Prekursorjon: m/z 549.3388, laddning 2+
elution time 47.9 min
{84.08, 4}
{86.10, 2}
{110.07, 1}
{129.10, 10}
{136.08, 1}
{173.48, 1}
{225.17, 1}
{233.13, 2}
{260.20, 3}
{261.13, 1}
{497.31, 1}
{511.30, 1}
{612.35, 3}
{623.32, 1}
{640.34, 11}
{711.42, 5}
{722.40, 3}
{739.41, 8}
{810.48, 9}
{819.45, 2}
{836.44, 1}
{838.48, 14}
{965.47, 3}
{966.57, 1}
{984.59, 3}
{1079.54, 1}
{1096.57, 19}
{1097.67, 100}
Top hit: RLPSGEVVKI (confidence 99%)
Theoretical neutral mass: 1096.6604 Da
Share of listed intensity explained: 76%
Cleavages seen: 5 of 9
Protein match: E1A-binding protein p400 (EP400, Q96L91)
Location: 1597-1606
Species: Homo sapiens
Observed mass: 1096.663 Da
Order not shown by the fragments: R1-G5
Matched peaks:
1097.67,p
838.48,b8
640.34,b6
810.48,a8
739.41,b7
711.42,a7
84.08,immonium K-NH3
612.35,a6
260.20,y2
86.10,immonium L/I
623.32,b6-NH3
511.30,b5
966.57,b9

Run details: Source organism: Homo sapiens. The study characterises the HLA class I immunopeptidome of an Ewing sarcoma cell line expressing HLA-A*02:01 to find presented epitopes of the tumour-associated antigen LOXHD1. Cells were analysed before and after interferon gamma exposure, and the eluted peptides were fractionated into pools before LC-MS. Experimental condition: run type: fraction series; strain: SK-N-MC expressing HLA-A*02:01; material: cells; health: Ewing sarcoma; treatment: untreated; extract: HLA class I peptides (bb7.2 immunoprecipitation); fraction: 9. The peptides were analyzed without enzymatic digestion. The mass spectrometer was Orbitrap Fusion.